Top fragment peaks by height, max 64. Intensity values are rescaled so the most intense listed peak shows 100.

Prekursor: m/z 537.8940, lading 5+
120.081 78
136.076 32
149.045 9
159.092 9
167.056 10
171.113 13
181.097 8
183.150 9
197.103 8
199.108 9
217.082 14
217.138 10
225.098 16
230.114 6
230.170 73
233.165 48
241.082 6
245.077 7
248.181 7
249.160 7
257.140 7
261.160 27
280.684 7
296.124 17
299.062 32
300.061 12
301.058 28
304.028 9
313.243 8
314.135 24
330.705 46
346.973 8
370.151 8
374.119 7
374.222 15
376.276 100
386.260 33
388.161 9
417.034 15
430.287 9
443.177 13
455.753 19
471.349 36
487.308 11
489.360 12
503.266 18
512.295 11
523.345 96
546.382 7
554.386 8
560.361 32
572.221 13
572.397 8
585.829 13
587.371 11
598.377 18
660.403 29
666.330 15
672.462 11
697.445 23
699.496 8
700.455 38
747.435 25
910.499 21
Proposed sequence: LK(tmt)TQPTDEEMLFIYSHFK(tmt), probability 0.99
Monoisotopic mass: 2684.4290 Da | Matched intensity: 71% | Bond coverage: 10 of 17 | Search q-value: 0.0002 | Protein match: Acyl-CoA-binding protein (Dbi, P31786) | Position in protein: 16-33 | Taxon: Mus musculus | Neutral mass: 2684.434 Da | Stretches of unproven order: L1-K2, P5-L11
Interpreted peaks:
ion	m/z
y1	376.276
y2	523.345
y3	660.403
y3^2	330.705
y4	747.435
y4^2	374.222
y5	910.499
y5^2	455.753
y6^2	512.295
y7^2	585.829
b2	471.349
b3	572.397
b4	700.455
b3-18	554.386
a4	672.462
int(PT-28)	171.113
int(PT-18)	181.097
int(SH-28)	197.103
int(PT)	199.108
int(TD)	217.082
int(SH)	225.098
int(TQ)	230.114
int(LF-28)	233.165
int(DE)	245.077
int(LF)	261.160
int(PTD-18)	296.124
int(PTD)	314.135
int(YSH-18)	370.151
int(DEE)	374.119
int(YSH)	388.161
int(PTDE)	443.177
int(PTDEE)	572.221
int(K(tmt)TQ)	587.371
F immonium	120.081
Y immonium	136.076
intact tag	230.170

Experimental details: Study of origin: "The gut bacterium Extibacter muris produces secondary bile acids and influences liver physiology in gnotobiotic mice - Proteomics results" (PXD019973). The sample analysed here came from Mus musculus. Sample conditions: material: liver. For digestion, trypsin was used. Acquisition instrument: Q Exactive HF.